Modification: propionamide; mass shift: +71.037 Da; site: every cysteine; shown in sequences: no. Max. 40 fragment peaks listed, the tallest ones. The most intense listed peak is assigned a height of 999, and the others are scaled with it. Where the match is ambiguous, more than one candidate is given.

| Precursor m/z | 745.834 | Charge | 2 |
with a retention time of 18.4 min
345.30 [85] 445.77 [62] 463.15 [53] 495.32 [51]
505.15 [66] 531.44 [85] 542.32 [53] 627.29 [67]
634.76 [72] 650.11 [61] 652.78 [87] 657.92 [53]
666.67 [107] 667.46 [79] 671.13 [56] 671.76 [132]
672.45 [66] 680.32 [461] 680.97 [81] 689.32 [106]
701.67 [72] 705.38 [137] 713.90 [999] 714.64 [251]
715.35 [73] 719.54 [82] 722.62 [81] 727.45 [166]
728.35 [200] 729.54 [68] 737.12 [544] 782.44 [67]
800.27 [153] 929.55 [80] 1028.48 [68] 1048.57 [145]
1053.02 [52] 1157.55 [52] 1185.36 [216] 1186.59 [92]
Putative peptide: SVM[+15.9949]EVEKNDHCI
Match confidence: secure
Competing matches: none
Mods: oxidation on M3
Molecular formula: C60H99N17O23S2
Theoretical neutral mass: 1489.6541 Da
Share of listed intensity explained: 35%
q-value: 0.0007
Observed mass: 1489.653 Da
Order not fixed by the main ion series: S1-V2, M3-E4, N8-D9
What each peak is: 463.15: b4, 652.78: y10^2+, 672.45: y5, 680.32: b11^2+, 737.12: precursor-18^2+, 782.44: y6-18, 800.27: y6, 929.55: y7, 1028.48: y8, 1048.57: b9, 1185.36: b10

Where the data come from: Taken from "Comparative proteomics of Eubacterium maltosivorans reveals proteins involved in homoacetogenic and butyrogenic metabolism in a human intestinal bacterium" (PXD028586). Origin (species): Eubacterium maltosivorans. Eubacterium maltosivorans, a human intestinal acetogen, was grown on lactate plus acetate, on H2/CO2, or on glucose to find proteins involved in lactate use and in the Wood-Ljungdahl pathway. Cell proteomes from each growth condition (three biological replicates each) were compared. Digestion enzyme: trypsin. Fragmentation was carried out by CID, with LTQ Orbitrap as the instrument. Low-resolution MS/MS; allow 0.5 m/z on fragment masses.